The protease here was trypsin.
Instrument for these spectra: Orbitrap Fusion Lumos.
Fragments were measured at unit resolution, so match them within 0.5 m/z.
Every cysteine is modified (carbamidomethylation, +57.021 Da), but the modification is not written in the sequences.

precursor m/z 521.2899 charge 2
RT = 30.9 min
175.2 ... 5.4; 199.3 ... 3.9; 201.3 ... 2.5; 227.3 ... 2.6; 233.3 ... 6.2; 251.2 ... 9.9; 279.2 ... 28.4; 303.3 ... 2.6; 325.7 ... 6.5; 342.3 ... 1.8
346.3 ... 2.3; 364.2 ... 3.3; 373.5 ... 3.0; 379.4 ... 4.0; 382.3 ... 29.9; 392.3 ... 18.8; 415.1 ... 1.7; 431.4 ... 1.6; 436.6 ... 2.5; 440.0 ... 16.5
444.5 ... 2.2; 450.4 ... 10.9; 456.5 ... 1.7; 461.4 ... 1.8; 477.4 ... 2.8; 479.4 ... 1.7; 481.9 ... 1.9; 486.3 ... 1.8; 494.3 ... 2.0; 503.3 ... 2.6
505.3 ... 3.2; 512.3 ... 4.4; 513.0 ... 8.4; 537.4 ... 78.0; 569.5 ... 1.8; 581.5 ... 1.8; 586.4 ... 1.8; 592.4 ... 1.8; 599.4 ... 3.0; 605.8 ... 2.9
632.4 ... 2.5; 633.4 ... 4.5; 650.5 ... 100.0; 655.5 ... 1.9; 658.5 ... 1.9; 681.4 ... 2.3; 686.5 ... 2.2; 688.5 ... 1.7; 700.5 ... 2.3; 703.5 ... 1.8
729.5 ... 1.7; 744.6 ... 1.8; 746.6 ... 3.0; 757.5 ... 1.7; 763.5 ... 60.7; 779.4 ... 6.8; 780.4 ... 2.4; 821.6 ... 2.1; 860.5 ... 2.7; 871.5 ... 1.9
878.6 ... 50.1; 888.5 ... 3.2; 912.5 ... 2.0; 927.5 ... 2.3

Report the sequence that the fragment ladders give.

Precursor (2+) at m/z 521.2899: neutral mass 1040.565 Da.

The y-ion series, read from the C-terminus, with a start of 19.018 (water plus a proton):
y? 450.4: +431.4 = a stretch of undetermined residues
y? 537.4: +87.0 = S
y? 650.5: +113.1 = L/I
y? 763.5: +113.0 = L/I
y? 878.6: +115.1 = D
The last y ion falls 163.0 short of MH+, which corresponds to Y

From the N-terminus, the b series, with one proton (1.007) as its origin:
b2 279.2: +278.2 = a gap that may be D + Y, or F + M, or M + M(+15.99) (this step gives no order)
b3 392.3: +113.1 = L/I
b4 505.3: +113.0 = L/I
b5 592.4: +87.1 = S
The last b ion falls 431.2 short of MH+ minus water, which corresponds to a stretch of undetermined residues

These singly charged ions give only part of the sequence: YDLLS(431.4 Da). L stands for leucine or isoleucine, which have the same mass.

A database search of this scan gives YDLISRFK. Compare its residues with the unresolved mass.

431.4 Da is RFK, whose residues add up to 431.264.
Peptide mass: 1040.565 Da (calculated).

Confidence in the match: secure, 98%
Peak assignments:
- 251.2: a2
- 279.2: b2
- 325.7: y5^2
- 364.2: a3
- 382.3: y6^2
- 392.3: b3
- 440.0: y7^2
- 450.4: y3
- 477.4: a4
- 505.3: b4
- 537.4: y4
- 592.4: b5
- 632.4: y5-H2O
- 633.4: y5-NH3
- 650.5: y5
- 746.6: y6-NH3
- 763.5: y6
- 860.5: y7-H2O
- 878.6: y7